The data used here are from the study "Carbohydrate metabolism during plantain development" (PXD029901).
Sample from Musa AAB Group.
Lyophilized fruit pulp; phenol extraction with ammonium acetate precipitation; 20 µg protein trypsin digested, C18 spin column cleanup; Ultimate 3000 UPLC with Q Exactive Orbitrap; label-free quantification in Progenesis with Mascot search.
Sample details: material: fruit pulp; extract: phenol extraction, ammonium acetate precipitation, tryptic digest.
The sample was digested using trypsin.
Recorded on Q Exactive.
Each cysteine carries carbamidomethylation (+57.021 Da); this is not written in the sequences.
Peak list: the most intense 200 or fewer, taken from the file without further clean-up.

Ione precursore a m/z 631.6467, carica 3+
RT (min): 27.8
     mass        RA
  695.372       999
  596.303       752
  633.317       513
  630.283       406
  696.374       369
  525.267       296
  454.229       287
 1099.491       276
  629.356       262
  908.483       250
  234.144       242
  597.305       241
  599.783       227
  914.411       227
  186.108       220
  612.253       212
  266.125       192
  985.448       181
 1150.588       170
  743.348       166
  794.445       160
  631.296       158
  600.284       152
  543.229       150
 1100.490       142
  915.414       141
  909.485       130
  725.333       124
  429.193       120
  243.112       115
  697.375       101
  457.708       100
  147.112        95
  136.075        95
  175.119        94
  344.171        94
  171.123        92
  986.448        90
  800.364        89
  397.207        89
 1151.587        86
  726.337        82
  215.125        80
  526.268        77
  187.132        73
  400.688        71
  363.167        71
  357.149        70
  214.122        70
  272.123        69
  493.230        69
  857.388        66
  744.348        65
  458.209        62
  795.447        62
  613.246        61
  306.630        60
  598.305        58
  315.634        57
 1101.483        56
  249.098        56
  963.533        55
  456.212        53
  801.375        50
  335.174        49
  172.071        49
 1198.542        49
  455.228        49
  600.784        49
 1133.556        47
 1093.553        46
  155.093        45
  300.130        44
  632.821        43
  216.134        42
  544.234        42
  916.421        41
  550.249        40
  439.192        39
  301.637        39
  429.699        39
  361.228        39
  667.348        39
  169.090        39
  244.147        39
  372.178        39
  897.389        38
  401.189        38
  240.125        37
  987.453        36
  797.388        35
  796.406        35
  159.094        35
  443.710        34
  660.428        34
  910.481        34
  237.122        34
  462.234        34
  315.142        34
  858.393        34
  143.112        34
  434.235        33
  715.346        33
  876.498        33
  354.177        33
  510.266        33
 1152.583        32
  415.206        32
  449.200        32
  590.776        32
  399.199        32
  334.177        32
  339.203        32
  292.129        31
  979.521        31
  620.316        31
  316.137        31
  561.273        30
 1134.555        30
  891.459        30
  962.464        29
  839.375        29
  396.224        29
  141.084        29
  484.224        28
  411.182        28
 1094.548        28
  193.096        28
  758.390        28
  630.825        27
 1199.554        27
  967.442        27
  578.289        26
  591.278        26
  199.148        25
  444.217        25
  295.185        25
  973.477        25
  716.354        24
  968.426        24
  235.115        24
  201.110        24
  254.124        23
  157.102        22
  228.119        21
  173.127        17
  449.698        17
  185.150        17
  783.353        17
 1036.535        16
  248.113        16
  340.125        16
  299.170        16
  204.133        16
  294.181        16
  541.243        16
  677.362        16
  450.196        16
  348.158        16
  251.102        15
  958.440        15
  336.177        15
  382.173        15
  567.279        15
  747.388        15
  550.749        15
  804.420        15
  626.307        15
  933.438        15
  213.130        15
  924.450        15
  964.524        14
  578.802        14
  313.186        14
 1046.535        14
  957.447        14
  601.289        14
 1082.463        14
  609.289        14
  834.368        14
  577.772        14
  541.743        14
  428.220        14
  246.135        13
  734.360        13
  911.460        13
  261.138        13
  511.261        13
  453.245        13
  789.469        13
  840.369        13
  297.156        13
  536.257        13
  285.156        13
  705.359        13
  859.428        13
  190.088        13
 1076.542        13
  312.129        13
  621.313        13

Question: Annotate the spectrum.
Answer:
136.075 → imm Y
147.112 → y1
172.071 → internal GGG
216.134 → y2-H2O
234.144 → y2
248.113 → b2-H2O
249.098 → b2-NH3
251.102 → internal YS
266.125 → b2
272.123 → b4++
285.156 → internal ANV
292.129 → internal QY
299.170 → internal VAAG
300.130 → internal GGAN
306.630 → b5-H2O++
313.186 → internal NVV
315.634 → b5++
316.137 → b5++ iso1
363.167 → b6-H2O++
372.178 → b6++
397.207 → y3
400.688 → b7++
401.189 → b7++ iso1
411.182 → b3-H2O
429.193 → b3
449.200 → b9-NH3++
449.698 → b9-NH3++ iso1
450.196 → b9-NH3++ iso2
454.229 → y4
455.228 → y4 iso1
457.708 → b9++
458.209 → b9++ iso1
484.224 → b10-H2O++
493.230 → b10++
510.266 → y11-NH3++
525.267 → y5
526.268 → y5 iso1
541.243 → b11-H2O++
541.743 → b11-H2O++ iso1
543.229 → b4
544.234 → b4 iso1
550.249 → b11++
550.749 → b11++ iso1
567.279 → y13-NH3++
578.289 → y6-H2O
590.776 → b12-H2O++
591.278 → b12-H2O++ iso1
596.303 → y6
597.305 → y6 iso1
598.305 → y6 iso2
599.783 → b12++
600.284 → b12++ iso1
600.784 → b12++ iso2
601.289 → b12++ iso3
612.253 → b5-H2O
667.348 → y15-NH3++
677.362 → y7-H2O
695.372 → y7
696.374 → y7 iso1
697.375 → y7 iso2
725.333 → b6-H2O
726.337 → b6-H2O iso1
743.348 → b6
744.348 → b6 iso1
794.445 → y8
795.447 → y8 iso1
800.364 → b7
839.375 → b8-H2O
857.388 → b8
858.393 → b8 iso1
891.459 → y9-NH3
897.389 → b9-NH3
908.483 → y9
909.485 → y9 iso1
910.481 → y9 iso2
914.411 → b9
915.414 → b9 iso1
916.421 → b9 iso2
957.447 → a10
967.442 → b10-H2O
968.426 → b10-NH3
979.521 → y10
985.448 → b10
986.448 → b10 iso1
987.453 → b10 iso2
1036.535 → y11
1076.542 → y12-NH3
1082.463 → b11-NH3
1093.553 → y12
1094.548 → y12 iso1
1099.491 → b11
1100.490 → b11 iso1
1133.556 → y13-NH3
1134.555 → y13-NH3 iso1
1150.588 → y13
1151.587 → y13 iso1
1152.583 → y13 iso2

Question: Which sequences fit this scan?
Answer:
1. HQYNSLGGGANVVAAGYSK [99%]

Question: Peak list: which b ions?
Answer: b2, b3, b4, b5, b6, b7, b8, b9, b10, b11 and b12.